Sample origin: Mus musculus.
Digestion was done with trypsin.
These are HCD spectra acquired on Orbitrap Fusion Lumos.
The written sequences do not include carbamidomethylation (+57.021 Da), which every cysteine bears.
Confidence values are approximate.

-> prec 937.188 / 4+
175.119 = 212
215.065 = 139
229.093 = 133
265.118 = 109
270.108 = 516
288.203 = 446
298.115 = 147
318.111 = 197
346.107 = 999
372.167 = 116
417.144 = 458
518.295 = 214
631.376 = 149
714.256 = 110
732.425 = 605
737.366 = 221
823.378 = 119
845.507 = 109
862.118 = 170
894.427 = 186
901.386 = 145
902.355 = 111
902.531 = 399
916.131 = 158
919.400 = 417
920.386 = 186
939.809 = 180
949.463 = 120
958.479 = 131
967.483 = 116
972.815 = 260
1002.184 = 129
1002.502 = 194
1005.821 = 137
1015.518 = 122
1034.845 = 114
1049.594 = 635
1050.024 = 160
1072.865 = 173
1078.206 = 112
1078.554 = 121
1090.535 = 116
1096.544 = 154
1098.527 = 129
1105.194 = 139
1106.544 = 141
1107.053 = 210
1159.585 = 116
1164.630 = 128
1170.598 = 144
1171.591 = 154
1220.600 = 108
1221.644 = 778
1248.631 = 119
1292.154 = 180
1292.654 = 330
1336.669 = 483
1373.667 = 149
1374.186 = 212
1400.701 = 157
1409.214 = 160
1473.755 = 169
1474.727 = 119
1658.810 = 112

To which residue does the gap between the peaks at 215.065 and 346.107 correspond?
With a residue mass of 131.040, methionine (M) matches the gap of 131.042.

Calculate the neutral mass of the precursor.
Take the m/z, subtract 1.00728, multiply what remains by 4, and you get 3744.723 Da.

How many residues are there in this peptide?
The peptide has 34 residues.

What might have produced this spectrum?
[Acetyl]-GDMANNSVAYSGVKNS[Phospho]LKEANHDGDFGITLTELR
Conf.: near certain

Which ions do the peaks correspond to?
y1 (175.119) | b2 (215.065) | internal NN (229.093) | y2 (288.203) | a3 (318.111) | b3 (346.107) | b4 (417.144) | y4 (518.295) | y5 (631.376) | b7-18 (714.256) | y6 (732.425) | y13^2 (737.366) | y7 (845.507) | y16^2 (894.427) | b9 (902.355) | y8 (902.531) | y17-18^2 (949.463) | y17^2 (958.479) | y9 (1049.594) | y19^2 (1098.527) | y20-98^2 (1106.544) | y20-98^2 13C (1107.053) | y10 (1164.630) | y21-98^2 (1170.598) | y11 (1221.644) | y23-98^2 (1248.631) | y24-98^2 (1292.154) | y24-98^2 13C (1292.654) | y12 (1336.669) | y26-98^2 (1409.214) | y15 (1658.810)

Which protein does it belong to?
Plasma membrane calcium-transporting ATPase 1 (Atp2b1, G5E829), residues 2 to 35.

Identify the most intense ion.
m/z: 346.107 | Ion: b3 | Description: the first 3 residues (GDM), charge 1+

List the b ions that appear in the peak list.
b2, b3, b4 and b9.